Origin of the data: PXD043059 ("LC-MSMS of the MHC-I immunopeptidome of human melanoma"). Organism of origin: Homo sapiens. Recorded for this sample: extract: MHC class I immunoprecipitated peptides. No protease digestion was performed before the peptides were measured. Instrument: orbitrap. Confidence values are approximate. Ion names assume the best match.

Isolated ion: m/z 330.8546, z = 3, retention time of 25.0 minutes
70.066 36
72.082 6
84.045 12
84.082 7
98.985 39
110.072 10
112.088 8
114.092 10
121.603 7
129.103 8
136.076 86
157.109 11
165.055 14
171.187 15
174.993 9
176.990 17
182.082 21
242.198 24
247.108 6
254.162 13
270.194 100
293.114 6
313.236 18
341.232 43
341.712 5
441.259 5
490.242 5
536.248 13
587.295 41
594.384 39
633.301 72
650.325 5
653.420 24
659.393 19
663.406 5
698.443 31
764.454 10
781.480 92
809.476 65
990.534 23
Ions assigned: y1 +Y 182.082, y5 650.325, b2 +RL 270.194, b3 +A 341.232, b5 +PR 594.384, b7 +SQ 809.476, y2-NH3 293.114, y4-NH3 536.248, y5-NH3 633.301, b6-H2O 663.406, a2 242.198, a3 313.236, a7 781.480, int. PR 254.162, immonium P 70.066, immonium Q-NH3 84.045, immonium R-NH3 112.088, immonium Y 136.076
Candidates, best first:
#1 RLAPRSQY (confidence 95%)
Modified residues: none
Error: +1.3 ppm
Matched intensity: 67%
Backbone bonds with an ion: 4 of 7
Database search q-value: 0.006
Species: Homo sapiens
Neutral mass: 989.542 Da